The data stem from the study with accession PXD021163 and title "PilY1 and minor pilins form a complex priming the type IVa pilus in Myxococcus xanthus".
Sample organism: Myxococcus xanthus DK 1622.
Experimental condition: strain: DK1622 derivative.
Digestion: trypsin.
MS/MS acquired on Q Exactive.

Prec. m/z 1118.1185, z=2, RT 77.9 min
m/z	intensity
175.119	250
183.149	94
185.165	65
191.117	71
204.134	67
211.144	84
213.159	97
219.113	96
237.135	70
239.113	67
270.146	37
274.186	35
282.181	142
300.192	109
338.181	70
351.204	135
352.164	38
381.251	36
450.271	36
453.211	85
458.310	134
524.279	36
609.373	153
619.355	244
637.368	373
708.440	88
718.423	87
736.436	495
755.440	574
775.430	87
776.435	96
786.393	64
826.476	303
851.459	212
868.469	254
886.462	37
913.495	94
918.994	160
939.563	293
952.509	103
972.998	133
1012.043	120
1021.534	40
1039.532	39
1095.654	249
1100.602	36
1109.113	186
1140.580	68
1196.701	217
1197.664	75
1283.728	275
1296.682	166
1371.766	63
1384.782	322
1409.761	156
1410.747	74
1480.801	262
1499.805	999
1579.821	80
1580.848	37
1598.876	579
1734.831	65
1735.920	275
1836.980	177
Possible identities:
- VLSVTHVDTSTGVLAPAEALVR, probability 99%
Formula: C98H167N27O32 | Monoisotopic mass: 2234.2270 Da | Precursor mass error: -2.1 ppm | Matched intensity: 85% | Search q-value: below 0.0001 | Neutral mass: 2234.222 Da
Assignments:
  175.119 y(1)
  185.165 a(2)
  213.159 b(2)
  237.135 int(HV)
  239.113 int(TH)
  274.186 y(2)
  282.181 b(3)-H2O
  300.192 b(3)
  338.181 int(VTH)
  352.164 int(HVD)
  381.251 b(4)-H2O
  453.211 int(THVD)
  458.310 y(4)
  609.373 a(6)
  619.355 b(6)-H2O
  637.368 b(6)
  708.440 a(7)
  718.423 b(7)-H2O
  736.436 b(7)
  755.440 y(7)
  826.476 y(8)
  851.459 b(8)
  868.469 y(17)^2+
  918.994 y(18)^2+
  939.563 y(9)
  952.509 b(9)
  1012.043 y(20)^2+
  1021.534 b(10)-H2O
  1039.532 b(10)
  1095.654 y(11)
  1109.113 prec-H2O^2+
  1140.580 b(11)
  1196.701 y(12)
  1283.728 y(13)
  1296.682 b(13)
  1384.782 y(14)
  1409.761 b(14)
  1480.801 b(15)
  1499.805 y(15)
  1580.848 y(16)-H2O
  1598.876 y(16)
  1735.920 y(17)
  1836.980 y(18)